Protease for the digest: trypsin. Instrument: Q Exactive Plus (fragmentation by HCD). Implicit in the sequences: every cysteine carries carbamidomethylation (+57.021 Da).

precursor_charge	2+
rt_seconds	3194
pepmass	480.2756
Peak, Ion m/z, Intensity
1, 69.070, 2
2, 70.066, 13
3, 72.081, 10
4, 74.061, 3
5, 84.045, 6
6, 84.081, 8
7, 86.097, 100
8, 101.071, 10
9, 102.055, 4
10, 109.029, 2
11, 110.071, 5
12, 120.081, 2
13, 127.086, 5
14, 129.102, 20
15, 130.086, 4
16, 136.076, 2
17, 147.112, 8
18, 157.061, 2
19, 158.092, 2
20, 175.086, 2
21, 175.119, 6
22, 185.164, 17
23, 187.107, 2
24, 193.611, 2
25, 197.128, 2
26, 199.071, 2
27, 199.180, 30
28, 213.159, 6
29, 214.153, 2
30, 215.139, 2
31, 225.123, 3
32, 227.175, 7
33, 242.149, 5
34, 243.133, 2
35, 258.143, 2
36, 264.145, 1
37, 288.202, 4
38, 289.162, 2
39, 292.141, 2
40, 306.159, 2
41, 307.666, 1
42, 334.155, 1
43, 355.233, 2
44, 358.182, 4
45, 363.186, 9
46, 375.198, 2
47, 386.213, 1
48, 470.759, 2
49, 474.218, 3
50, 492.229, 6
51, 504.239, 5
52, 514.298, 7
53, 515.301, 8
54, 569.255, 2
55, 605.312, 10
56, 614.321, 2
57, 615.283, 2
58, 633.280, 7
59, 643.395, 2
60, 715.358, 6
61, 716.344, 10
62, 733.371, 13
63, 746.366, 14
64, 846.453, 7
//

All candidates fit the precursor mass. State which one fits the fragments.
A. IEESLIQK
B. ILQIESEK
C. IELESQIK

B, which is ILQIESEK. Series b and y, matched ions: 3 for A, 8 for B and 3 for C.

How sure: 99%
Fragment annotation: [(84.045, "Imm-E-H2O"), (84.081, "Imm-K-NH3"), (86.097, "Imm-L/I"), (101.071, "Imm-Q"), (102.055, "Imm-E"), (129.102, "y1-H2O"), (130.086, "y1-NH3"), (147.112, "y1"), (199.180, "a2"), (214.153, "internal LQ-CO"), (215.139, "internal IE-CO"), (225.123, "internal IE-H2O"), (227.175, "b2"), (242.149, "internal LQ"), (243.133, "internal IE"), (258.143, "y2-H2O"), (355.233, "b3"), (358.182, "y6-H2O^2"), (363.186, "y3"), (474.218, "y4-H2O"), (492.229, "y4"), (605.312, "y5"), (715.358, "y6-H2O"), (716.344, "y6-NH3"), (733.371, "y6"), (846.453, "y7")]